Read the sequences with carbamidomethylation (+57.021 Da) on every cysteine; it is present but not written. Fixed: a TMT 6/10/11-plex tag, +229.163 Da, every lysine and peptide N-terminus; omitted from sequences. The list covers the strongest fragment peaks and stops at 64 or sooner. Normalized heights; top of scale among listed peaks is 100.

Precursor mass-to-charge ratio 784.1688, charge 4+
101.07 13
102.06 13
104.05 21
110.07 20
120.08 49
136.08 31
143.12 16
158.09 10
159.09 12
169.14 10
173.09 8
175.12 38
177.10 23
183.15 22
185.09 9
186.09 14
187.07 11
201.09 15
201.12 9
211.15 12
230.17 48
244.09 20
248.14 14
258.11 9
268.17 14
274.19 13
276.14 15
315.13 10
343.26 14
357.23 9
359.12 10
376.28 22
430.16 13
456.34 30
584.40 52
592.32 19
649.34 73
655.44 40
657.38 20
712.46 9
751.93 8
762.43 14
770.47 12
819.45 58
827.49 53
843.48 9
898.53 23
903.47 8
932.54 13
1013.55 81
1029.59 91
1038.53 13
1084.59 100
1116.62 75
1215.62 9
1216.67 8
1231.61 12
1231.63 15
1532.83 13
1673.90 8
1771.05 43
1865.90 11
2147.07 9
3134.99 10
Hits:
- LIQAGDADAM[+15.9949]LAGGAESTVSPLGIGGFAAAR isolated at M+1, 90%
Modified residues: oxidation on M10
Molecular formula: C132[13C]4H223N36[15N]O45S
Monoisotopic mass: 3131.6124 Da
Matched intensity: 75%
Bond coverage: 18 of 30
Species: Cupriavidus necator
Peak identities: 101.07: immonium Q | 102.06: immonium E | 104.05: immonium M | 120.08: immonium F | 158.09: y1-NH3 | 173.09: AE-CO internal | 175.12: y1 | 183.15: PL-CO internal | 185.09: SP internal | 186.09: AGG internal | 187.07: DA internal | 201.09: AE internal | 201.12: TV internal | 211.15: PL internal | 230.17: tag ion | 244.09: AGD internal | 258.11: ADA internal | 268.17: PLG internal | 276.14: GFA internal | 315.13: AGDA internal | 343.26: b1 | 359.12: GDAD internal | 456.34: b2 | 584.40: b3 | 592.32: y6 | 649.34: y7 | 655.44: b4 | 712.46: b5 | 762.43: y8 | 819.45: y9 | 827.49: b6 | 898.53: b7 | 932.54: y10 | 1013.55: b8 | 1029.59: y11 | 1084.59: b9 | 1116.62: y12 | 1231.63: b10

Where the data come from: Taxon: Cupriavidus necator H16. Sample conditions: strain: H16; material: cells. Digestion protease: trypsin. The spectra were recorded on Q Exactive. These are deconvoluted peaks, so an ion of higher charge, the precursor included, can appear at its 1+ m/z.